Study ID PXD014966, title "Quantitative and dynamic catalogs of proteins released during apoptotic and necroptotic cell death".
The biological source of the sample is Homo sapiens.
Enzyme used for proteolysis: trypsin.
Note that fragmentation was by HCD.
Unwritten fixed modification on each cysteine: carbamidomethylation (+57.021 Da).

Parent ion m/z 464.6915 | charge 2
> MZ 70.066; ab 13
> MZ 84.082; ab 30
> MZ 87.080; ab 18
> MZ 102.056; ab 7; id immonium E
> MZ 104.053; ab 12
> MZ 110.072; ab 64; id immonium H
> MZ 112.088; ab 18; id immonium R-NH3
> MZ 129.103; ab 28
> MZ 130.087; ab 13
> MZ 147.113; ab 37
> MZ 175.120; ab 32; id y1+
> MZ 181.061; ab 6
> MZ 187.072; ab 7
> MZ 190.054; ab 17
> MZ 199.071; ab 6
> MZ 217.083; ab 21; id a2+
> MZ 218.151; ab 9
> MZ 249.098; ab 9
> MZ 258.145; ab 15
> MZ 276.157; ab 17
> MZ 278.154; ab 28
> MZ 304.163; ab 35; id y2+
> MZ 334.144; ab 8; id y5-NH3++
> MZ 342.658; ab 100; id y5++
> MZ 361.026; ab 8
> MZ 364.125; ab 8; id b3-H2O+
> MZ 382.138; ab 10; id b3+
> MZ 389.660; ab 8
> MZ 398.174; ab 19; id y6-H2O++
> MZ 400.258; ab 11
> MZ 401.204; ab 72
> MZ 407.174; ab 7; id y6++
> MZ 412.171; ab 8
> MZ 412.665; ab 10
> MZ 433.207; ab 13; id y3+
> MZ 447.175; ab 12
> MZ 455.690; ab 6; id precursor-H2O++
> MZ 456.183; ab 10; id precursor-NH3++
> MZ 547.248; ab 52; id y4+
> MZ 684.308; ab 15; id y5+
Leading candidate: DEHNEER [99%]
PTMs: none
Molecular formula: C35H53N13O17
Theoretical neutral mass: 927.3682 Da
Precursor error: +0.2 ppm
Matched intensity: 52%
Bonds covered: 6 of 6
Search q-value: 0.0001
Taxon: Homo sapiens
Measured neutral mass: 927.368 Da